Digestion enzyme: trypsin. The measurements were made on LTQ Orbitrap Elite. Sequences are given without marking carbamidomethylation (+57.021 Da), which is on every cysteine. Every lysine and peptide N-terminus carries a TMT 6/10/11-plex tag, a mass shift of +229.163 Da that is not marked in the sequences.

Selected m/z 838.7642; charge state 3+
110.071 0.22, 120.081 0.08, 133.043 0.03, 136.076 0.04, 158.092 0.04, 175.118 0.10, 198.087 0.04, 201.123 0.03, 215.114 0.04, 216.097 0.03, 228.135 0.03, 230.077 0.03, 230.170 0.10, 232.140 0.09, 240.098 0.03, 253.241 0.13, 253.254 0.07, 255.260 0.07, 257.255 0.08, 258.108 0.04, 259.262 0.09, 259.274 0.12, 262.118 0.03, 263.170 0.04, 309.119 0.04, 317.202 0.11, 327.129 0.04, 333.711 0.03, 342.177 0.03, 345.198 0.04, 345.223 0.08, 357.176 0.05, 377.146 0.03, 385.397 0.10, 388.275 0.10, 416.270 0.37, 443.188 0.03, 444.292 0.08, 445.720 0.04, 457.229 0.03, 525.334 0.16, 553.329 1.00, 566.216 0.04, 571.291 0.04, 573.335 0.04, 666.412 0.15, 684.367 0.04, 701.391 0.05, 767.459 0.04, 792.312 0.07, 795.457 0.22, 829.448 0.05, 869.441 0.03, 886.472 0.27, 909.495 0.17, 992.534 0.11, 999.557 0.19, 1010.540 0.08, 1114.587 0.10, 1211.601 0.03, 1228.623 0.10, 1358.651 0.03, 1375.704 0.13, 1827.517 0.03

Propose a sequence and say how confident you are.
SVHIENTEFNDLGQQEVLGR 0.99

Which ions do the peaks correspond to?
553.33 = b3; 416.27 = b2; 886.47 = y8; 110.07 = imm(H); 795.46 = b5; 999.56 = y9; 909.50 = b6; 525.33 = a3; 666.41 = b4; 1375.70 = y12; 317.20 = b1; 992.53 = b7-H2O; 1228.62 = y11; 388.28 = a2; 230.17 = intact tag; 1114.59 = y10; 175.12 = y1; 232.14 = y2; 345.22 = y3; 120.08 = imm(F); 444.29 = y4; 1010.54 = b7; 357.18 = internal-IEN; 701.39 = y6; 829.45 = y7; 684.37 = y6-NH3; 215.11 = y2-NH3; 573.34 = y5; 198.09 = internal-NT-H2O; 258.11 = internal-QE; 158.09 = y1-NH3; 767.46 = a5; 443.19 = internal-GQQE; 240.10 = internal-QE-H2O; 333.71 = b4++; 216.10 = internal-NT; 1211.60 = y11-NH3; 230.08 = internal-ND; 869.44 = y8-NH3; 377.15 = internal-FND; 262.12 = internal-FN

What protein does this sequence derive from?
G8 domain-containing protein (MGAL_10B035197, A0A8B6DQH2), residues 432 to 451.

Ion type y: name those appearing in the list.
y1, y2, y3, y4, y5, y6, y7, y8, y9, y10, y11 and y12.

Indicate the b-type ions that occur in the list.
b1, b2, b3, b4, b5, b6 and b7.